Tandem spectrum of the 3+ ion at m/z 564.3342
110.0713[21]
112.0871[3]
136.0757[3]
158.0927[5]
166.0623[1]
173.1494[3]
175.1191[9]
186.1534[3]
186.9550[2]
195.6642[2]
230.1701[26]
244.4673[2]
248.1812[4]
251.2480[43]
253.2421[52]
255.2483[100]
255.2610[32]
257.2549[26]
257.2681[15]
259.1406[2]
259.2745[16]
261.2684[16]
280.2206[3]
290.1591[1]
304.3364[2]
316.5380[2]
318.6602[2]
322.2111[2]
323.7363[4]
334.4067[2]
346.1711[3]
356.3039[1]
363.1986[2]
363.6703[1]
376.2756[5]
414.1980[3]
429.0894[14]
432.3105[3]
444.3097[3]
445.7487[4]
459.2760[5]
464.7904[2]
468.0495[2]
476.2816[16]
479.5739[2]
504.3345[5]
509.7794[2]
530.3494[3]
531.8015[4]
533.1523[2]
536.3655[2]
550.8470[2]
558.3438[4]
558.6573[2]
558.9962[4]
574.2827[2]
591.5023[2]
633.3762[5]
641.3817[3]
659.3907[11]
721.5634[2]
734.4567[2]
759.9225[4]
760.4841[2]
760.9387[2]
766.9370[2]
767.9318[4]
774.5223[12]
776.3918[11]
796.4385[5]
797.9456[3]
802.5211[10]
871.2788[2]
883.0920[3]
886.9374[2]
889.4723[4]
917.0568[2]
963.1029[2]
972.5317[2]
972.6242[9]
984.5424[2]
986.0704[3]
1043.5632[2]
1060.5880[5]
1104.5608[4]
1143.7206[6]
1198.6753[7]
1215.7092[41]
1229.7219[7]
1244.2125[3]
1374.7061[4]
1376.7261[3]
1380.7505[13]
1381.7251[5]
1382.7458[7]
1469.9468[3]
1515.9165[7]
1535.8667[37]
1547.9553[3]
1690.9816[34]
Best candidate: [TMT6plex]-K[TMT6plex]SQLGQDISTR
Assignment confidence: 0.99
Could also be: -
Modifications: a TMT 6/10/11-plex tag on the N-terminus and a TMT 6/10/11-plex tag on K1
Calculated mass: 1689.9779 Da
Explained intensity: 26%
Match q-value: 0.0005
Protein's organism: Cyprinodon variegatus
Neutral mass: 1689.981 Da
Stretches of unproven order: S2-Q3, S9-T10
Labelled peaks:
- 175.12: y1
- 363.20: y3
- 476.28: y4
- 776.39: y7
- 889.47: y8
- 1104.56: y10
- 802.52: b3
- 972.62: b5
- 550.85: b6^2
- 1215.71: b7
- 158.09: y1-17
- 259.14: y2-17
- 346.17: y3-17
- 574.28: y5-17
- 1198.68: b7-17
- 774.52: a3
- 558.66: prec-17^3
- 1690.98: prec
- 112.09: imm R-17
- 230.17: whole tag
- 559.00: prec-17^3 13C

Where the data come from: The analysed material came from Cyprinodon variegatus. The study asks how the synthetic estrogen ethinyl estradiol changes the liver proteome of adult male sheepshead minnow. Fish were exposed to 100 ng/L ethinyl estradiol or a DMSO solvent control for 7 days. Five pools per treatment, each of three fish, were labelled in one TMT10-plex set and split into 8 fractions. Experimental condition: run type: fraction series; material: liver; sex: male; TMT mix: 5 ethinyl estradiol 100 ng/L pools and 5 solvent control (DMSO) pools; time: 7 days exposure. The protease used was trypsin. Instrument used: LTQ Orbitrap Elite.